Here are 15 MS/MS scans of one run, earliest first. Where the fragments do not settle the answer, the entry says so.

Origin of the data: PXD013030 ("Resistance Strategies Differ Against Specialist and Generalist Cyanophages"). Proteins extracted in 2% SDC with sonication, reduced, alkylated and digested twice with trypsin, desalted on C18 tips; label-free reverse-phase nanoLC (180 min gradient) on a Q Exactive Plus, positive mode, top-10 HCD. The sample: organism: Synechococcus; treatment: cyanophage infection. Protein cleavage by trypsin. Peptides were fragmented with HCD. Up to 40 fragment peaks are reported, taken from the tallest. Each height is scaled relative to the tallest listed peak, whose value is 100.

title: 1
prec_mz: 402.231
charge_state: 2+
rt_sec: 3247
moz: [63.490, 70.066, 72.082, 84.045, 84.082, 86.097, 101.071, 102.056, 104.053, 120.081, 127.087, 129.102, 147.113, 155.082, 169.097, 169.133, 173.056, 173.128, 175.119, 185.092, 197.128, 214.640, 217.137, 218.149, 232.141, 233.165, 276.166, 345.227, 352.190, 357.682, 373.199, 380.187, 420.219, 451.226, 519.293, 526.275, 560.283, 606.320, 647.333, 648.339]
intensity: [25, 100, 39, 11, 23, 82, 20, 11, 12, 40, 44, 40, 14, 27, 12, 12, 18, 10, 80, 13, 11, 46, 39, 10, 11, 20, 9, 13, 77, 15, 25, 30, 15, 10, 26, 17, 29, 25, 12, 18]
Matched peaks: 70.07 imm P, 175.12 y1, 352.19 y7++, 72.08 imm V, 519.29 y5, 606.32 y6, 420.22 y4, 169.13 a2, 197.13 b2, 276.17 y2
Putative peptide: VPSVSGTR isolated at M+1
P(correct): 90%

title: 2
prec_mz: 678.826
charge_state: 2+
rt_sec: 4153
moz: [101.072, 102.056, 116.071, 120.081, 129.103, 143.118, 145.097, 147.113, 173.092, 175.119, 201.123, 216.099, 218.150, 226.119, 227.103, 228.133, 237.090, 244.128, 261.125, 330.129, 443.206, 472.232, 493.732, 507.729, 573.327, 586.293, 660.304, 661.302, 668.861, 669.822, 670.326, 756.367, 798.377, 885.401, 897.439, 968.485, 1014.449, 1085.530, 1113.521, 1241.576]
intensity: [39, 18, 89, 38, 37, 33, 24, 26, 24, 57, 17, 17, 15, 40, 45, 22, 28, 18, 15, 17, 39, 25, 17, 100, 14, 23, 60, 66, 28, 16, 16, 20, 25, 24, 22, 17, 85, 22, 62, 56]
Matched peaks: 507.73 b8++, 116.07 y1, 1014.45 b8, 1113.52 b9, 1241.58 b10, 227.10 y2-NH3, 226.12 y2-H2O, 101.07 imm Q, 443.21 b7++, 472.23 y4, 885.40 b7, 228.13 int. VQ, 1085.53 a9, 756.37 b6, 102.06 imm E, 244.13 y2, 201.12 a2, 670.33 p-H2O++ isotope, 669.82 p-H2O++
Putative peptide: LDRE(cam)GQEEVQP
P(correct): 20%
Other contenders: LD(cam)REGQEEVQP, 20%; (cam)-LDREGQEEVQP, 15%; something unlisted, 45%
Localization is not certain.

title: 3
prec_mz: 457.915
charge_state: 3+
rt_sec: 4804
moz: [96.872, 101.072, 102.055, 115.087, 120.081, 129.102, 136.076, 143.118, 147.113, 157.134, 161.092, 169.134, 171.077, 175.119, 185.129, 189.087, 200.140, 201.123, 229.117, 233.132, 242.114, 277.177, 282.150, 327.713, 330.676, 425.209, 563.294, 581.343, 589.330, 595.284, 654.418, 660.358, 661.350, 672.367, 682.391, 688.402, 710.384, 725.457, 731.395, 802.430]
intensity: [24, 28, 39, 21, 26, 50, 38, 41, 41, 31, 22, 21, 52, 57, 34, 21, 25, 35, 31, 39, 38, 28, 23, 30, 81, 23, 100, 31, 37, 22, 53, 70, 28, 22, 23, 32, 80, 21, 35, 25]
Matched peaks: 563.29 y4, 330.68 y5++, 710.38 b6, 175.12 y1, 102.06 imm E, 136.08 imm Y, 201.12 a2, 229.12 b2, 581.34 b5, 101.07 imm Q, 282.15 y4++, 682.39 a6
Putative peptide: LDRPVEPPYQR isolated at M+2
P(correct): 99%

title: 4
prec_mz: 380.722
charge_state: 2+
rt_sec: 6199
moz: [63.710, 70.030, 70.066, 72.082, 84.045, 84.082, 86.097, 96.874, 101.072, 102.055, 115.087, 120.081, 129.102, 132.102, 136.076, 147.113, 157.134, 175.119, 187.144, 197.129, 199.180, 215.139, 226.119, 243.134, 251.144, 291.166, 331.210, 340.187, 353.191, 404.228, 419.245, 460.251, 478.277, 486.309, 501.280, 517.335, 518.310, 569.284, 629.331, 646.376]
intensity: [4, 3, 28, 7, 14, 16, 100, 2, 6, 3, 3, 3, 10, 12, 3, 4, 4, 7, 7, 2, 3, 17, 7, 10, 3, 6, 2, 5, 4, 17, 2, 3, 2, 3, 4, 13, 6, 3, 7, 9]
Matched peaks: 86.10 imm L/I, 70.07 imm P, 404.23 b4, 84.08 imm K-NH3, 84.05 imm Q-NH3, 132.10 y1, 243.13 y2-NH3, 226.12 int. PQ, 629.33 b6, 101.07 imm Q, 340.19 y3-NH3, 501.28 b5, 251.14 b5++, 120.08 imm F
Putative peptide: KFGAPQI
P(correct): 65%
Other contenders: something unlisted, 35%

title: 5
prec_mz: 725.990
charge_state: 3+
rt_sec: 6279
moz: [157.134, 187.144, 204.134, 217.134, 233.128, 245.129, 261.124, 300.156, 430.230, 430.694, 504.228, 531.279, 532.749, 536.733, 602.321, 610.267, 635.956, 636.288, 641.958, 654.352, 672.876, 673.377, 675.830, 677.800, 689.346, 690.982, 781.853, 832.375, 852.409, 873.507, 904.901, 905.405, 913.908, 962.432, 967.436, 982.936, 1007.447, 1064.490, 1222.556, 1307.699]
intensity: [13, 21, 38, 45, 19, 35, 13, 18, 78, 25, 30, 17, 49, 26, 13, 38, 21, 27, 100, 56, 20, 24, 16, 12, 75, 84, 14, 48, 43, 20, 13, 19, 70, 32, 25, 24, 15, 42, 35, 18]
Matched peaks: 689.35 y6-H2O
Putative peptide: (cam)-AFEPTQEEETYSM(ox)VTANR
P(correct): 30%
Other contenders: something unlisted, 70%

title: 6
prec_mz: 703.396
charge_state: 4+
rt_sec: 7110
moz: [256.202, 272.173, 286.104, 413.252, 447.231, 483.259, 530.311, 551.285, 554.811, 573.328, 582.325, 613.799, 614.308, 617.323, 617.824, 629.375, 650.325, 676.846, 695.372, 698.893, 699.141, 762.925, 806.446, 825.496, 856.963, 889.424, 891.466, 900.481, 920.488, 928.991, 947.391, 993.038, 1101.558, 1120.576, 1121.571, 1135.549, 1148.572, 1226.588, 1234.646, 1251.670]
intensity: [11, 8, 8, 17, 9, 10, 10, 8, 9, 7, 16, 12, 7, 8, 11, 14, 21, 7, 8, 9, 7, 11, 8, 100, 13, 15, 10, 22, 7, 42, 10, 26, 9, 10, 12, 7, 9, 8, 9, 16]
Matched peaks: 825.50 y8, 928.99 b17++, 993.04 b18++, 900.48 b16++, 413.25 y8++, 629.38 y6, 856.96 b15++, 762.93 b13++, 530.31 y5, 554.81 b9++, 698.89 p-NH3++++, 806.45 b14++, 699.14 p-NH3++++ isotope
Putative peptide: RLLVERPEDTTTLSTSGKPVVAVGQR isolated at M+1
P(correct): 90%

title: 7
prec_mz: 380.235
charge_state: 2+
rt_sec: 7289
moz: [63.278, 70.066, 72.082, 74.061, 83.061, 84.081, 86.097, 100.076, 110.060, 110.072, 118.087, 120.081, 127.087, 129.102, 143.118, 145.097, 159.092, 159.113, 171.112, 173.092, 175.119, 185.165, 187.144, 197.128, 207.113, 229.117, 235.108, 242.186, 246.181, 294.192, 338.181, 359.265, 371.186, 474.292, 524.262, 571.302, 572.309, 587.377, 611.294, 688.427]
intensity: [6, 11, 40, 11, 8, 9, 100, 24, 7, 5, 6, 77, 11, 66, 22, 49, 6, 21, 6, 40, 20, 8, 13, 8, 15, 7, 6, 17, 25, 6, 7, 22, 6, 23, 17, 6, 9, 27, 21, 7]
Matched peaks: 86.10 imm L/I, 145.10 a2, 72.08 imm V, 173.09 b2, 587.38 y5, 246.18 y2, 100.08 y1-H2O, 474.29 y4, 359.27 y3, 242.19 int. LK, 74.06 imm T, 84.08 imm K-NH3, 229.12 int. LD, 688.43 y6, 118.09 y1, 294.19 y5++
Putative peptide: ATLDLKV
P(correct): 99%

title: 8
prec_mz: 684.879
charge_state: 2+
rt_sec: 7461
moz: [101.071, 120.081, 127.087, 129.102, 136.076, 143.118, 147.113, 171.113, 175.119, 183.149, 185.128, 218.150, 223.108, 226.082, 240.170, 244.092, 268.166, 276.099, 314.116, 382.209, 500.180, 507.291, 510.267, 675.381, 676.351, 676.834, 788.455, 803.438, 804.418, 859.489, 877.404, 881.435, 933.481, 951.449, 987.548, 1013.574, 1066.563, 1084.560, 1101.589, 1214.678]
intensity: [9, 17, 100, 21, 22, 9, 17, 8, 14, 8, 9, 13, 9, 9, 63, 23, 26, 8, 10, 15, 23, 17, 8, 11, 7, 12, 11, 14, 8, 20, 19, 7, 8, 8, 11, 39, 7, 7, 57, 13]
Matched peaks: 240.17 a3, 1101.59 y10, 268.17 b3, 129.10 y1-H2O, 859.49 y8, 147.11 y1, 382.21 b4, 788.46 y7, 987.55 y9, 101.07 imm Q, 510.27 b5, 933.48 b9-H2O, 1084.56 y10-NH3
Putative peptide: APVNQAEIQASIK
P(correct): 40%
Other contenders: something unlisted, 60%

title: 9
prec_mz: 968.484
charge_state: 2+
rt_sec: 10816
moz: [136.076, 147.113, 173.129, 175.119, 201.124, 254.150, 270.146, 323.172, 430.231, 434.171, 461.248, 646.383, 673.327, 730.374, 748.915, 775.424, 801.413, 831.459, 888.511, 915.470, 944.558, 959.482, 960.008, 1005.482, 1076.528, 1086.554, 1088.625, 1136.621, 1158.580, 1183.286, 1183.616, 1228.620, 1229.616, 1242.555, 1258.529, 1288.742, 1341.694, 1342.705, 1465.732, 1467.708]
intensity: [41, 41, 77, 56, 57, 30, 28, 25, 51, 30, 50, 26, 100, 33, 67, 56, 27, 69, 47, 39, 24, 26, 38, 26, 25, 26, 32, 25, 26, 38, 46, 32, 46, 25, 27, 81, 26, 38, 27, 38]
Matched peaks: 175.12 y1, 1229.62 y11, 1342.71 y12, 730.37 y6, 801.41 y7, 959.48 p-NH3++, 1158.58 y10
Putative peptide: FQM(ox)GLIADIQ(deam)APDLETR isolated at M+1
P(correct): 55%
Other contenders: FQ(deam)M(ox)GLIADIQAPDLETR isolated at M+1, 5%; something unlisted, 40%

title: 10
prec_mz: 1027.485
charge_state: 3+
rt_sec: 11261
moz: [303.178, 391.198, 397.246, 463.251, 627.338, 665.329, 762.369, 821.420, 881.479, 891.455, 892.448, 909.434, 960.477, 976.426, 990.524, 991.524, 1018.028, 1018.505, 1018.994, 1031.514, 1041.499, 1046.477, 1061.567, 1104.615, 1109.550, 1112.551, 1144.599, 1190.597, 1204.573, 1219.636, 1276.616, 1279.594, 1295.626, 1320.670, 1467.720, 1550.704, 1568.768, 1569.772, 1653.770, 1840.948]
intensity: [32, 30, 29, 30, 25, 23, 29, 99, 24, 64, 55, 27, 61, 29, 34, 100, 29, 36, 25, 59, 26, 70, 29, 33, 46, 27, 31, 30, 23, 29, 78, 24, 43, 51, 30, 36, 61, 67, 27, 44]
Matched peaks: 463.25 y4, 1041.50 y9, 881.48 y8, 1204.57 y10
Putative peptide: FPLAPSNISAGTVSC(cam)TGN(deam)TYC(cam)SFALTNTK
P(correct): 25%
Other contenders: FPLAPSN(deam)ISAGTVSC(cam)TGNTYC(cam)SFALTNTK, 25%; something unlisted, 50%

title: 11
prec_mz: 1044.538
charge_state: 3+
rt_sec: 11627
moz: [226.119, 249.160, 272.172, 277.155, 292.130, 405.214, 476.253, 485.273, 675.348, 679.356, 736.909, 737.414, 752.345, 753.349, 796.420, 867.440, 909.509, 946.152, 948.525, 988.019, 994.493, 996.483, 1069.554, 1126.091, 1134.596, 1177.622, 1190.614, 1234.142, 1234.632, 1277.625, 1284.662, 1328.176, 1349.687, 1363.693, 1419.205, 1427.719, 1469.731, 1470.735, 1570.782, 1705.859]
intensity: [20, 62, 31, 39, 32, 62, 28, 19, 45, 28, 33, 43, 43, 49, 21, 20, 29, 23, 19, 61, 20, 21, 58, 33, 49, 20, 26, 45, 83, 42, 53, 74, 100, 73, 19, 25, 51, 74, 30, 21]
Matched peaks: 1349.69 y11, 1234.63 y10-H2O, 1328.18 y23++, 1363.69 y24++, 249.16 a2, 405.21 b3, 988.02 y17++, 1069.55 y18++, 1284.66 y22++, 1469.73 b26-H2O++, 675.35 y11++, 1234.14 y21++, 277.16 b2, 1126.09 y19++, 292.13 int. YQ, 272.17 y2, 679.36 y5, 476.25 b4, 1190.61 y20++, 1427.72 y25++, 1705.86 y14, 996.48 y8, 226.12 int. PQ, 867.44 y7, 1419.21 y25-NH3++
Putative peptide: IYQASTSELYGLVQEVPQKESTPFYPR isolated at M+1
P(correct): 90%

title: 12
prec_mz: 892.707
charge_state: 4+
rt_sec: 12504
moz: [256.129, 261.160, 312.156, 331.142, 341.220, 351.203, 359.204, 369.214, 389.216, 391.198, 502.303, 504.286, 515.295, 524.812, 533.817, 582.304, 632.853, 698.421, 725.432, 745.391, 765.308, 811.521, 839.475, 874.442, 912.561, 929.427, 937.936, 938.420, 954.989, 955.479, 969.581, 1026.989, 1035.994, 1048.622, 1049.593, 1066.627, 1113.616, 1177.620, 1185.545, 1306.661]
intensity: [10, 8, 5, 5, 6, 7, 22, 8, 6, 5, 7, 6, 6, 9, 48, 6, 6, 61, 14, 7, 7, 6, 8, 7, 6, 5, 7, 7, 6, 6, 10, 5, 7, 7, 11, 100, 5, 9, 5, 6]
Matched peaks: 1066.63 y10, 698.42 y6, 533.82 y10++, 1049.59 y10-NH3, 256.13 int. PGT, 969.58 y9, 524.81 y10-H2O++, 261.16 b2, 369.21 int. LPGT, 1035.99 b20++, 745.39 b8-H2O, 1048.62 y10-H2O, 502.30 y4, 937.94 b18++, 389.22 y3, 504.29 b5, 912.56 y8, 929.43 b18-NH3++, 391.20 int. FTAA, 331.14 int. C(cam)GL, 1026.99 b20-H2O++, 312.16 int. DPV, 1185.55 b23-NH3++
Putative peptide: IFTAASTAFGDDPNTHIDPVVC(cam)GLPGTLPVLNQK isolated at M+2
P(correct): 90%

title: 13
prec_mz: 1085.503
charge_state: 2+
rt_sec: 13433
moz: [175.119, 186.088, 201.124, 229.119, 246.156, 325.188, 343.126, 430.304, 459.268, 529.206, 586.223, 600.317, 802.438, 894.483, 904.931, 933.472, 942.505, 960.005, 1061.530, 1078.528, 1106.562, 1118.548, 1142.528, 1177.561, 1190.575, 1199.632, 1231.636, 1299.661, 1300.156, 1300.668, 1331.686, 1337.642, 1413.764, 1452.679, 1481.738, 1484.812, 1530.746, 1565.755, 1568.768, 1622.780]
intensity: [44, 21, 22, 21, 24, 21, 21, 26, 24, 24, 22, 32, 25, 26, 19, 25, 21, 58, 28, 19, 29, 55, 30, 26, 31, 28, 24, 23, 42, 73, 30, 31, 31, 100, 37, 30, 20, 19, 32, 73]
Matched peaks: 1452.68 y12, 1622.78 y14, 1190.58 y10, 1337.64 y11, 1061.53 y9, 430.30 y4, 802.44 y7, 933.47 y8, 529.21 b5-H2O, 586.22 b6-H2O, 343.13 b4-H2O, 1565.76 y13, 904.93 y15++
Putative peptide: N(deam)GTSWGIDFEQMEQDGLLK isolated at M+1
P(correct): 75%
Other contenders: NGTSWGIDFEQMEQDGLLK isolated at M+2, 15%
Either deamidation, or the instrument picked a heavier isotope.

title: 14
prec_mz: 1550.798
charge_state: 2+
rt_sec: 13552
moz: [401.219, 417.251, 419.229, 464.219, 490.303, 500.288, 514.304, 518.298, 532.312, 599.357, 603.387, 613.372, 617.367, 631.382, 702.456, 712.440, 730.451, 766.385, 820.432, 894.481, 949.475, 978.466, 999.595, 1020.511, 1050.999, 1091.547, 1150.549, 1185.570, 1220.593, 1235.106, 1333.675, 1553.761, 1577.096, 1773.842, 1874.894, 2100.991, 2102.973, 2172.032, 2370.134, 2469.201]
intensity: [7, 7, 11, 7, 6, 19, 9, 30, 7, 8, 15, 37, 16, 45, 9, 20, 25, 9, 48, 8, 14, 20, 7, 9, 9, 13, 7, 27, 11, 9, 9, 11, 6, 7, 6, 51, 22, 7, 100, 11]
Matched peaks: 2370.13 y23, 2100.99 y20, 820.43 y8, 631.38 b6, 613.37 b6-H2O, 518.30 b5, 1185.57 y23++, 730.45 b7, 712.44 b7-H2O, 500.29 b5-H2O, 603.39 a6, 949.48 y9, 1091.55 y11, 419.23 int. TFGI, 1220.59 y12, 2469.20 y24, 1553.76 y15, 702.46 a7, 1235.11 y24++, 1020.51 y10, 1333.68 y13, 1051.00 y20++, 2172.03 y21, 417.25 int. FGIV, 999.60 b10, 1773.84 y17, 1874.89 y18, 490.30 a5
Putative peptide: LVTFGIVPTAPETGYGYIEAAEPFSGGSLR isolated at M+1
P(correct): 90%

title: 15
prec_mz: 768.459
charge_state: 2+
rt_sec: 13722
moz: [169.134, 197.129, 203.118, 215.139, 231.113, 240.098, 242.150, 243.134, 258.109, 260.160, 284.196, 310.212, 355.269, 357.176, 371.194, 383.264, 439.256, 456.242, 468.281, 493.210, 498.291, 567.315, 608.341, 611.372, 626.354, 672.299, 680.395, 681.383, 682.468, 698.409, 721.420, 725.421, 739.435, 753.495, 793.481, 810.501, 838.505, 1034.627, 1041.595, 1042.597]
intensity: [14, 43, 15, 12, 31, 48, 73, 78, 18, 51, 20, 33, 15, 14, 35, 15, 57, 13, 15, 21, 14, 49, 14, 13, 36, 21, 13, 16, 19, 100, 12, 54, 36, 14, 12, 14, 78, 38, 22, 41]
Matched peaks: 698.41 y6, 243.13 y2-NH3, 838.51 b8, 242.15 y2-H2O, 439.26 int. PVLE, 260.16 y2, 567.32 int. PVLEQ, 240.10 int. EQ-H2O, 197.13 int. VP, 1034.63 b10, 739.44 b7, 626.35 b6, 371.19 y3-H2O, 310.21 int. LVP, 284.20 b3, 258.11 int. EQ, 681.38 y6-NH3, 383.26 b4, 355.27 a4, 169.13 int. VP-CO, 608.34 b6-H2O, 357.18 int. QDL, 456.24 int. LVQD, 680.40 y6-H2O, 721.42 b7-H2O
Putative peptide: IGLVQDLVPVLEQI
P(correct): 99%